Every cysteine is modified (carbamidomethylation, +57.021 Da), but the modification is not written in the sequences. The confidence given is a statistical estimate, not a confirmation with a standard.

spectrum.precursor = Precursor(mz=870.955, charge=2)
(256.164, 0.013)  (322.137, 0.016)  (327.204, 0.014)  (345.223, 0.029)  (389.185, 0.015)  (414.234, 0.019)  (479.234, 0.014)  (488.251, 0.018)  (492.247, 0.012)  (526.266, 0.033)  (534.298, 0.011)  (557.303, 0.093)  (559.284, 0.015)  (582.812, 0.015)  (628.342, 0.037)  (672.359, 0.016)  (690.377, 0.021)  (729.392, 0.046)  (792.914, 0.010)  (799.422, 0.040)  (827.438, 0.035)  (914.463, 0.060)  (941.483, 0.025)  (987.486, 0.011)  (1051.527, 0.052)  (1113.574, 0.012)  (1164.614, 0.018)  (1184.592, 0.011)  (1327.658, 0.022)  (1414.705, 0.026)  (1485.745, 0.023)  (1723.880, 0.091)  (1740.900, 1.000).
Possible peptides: {"GVVASYIHNATAPDLGR": "firm"}
Mods: none | Monoisotopic mass: 1739.8955 Da | Share of listed intensity explained: 89% | Bonds covered: 12 of 16 | Species: Caulobacter vibrioides | Residues whose order the peaks leave open: G1-V2, P13-D14, L15-R17
Peak identities:
(256.164, 0.013) [b3]  (322.137, 0.016) [int(ASY)]  (327.204, 0.014) [b4]  (345.223, 0.029) [y3]  (389.185, 0.015) [unknown]  (414.234, 0.019) [b5]  (479.234, 0.014) [unknown]  (488.251, 0.018) [unknown]  (492.247, 0.012) [unknown]  (526.266, 0.033) [y10 2+]  (534.298, 0.011) [unknown]  (557.303, 0.093) [y5]  (559.284, 0.015) [b6-H2O]  (582.812, 0.015) [y11 2+]  (628.342, 0.037) [y6]  (672.359, 0.016) [b7-H2O]  (690.377, 0.021) [b7]  (729.392, 0.046) [y7]  (792.914, 0.010) [y15 2+]  (799.422, 0.040) [unknown]  (827.438, 0.035) [b8]  (914.463, 0.060) [y9]  (941.483, 0.025) [b9]  (987.486, 0.011) [unknown]  (1051.527, 0.052) [y10]  (1113.574, 0.012) [b11]  (1164.614, 0.018) [y11]  (1184.592, 0.011) [b12]  (1327.658, 0.022) [y12]  (1414.705, 0.026) [y13]  (1485.745, 0.023) [y14]  (1723.880, 0.091) [unknown]  (1740.900, 1.000) [precursor].

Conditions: In terms of species, the sample is from Caulobacter vibrioides NA1000. Sample conditions: strain: NA1000; material: whole cells. Digestion of the proteins employed trypsin. What were the spectra measured on? timsTOF Pro.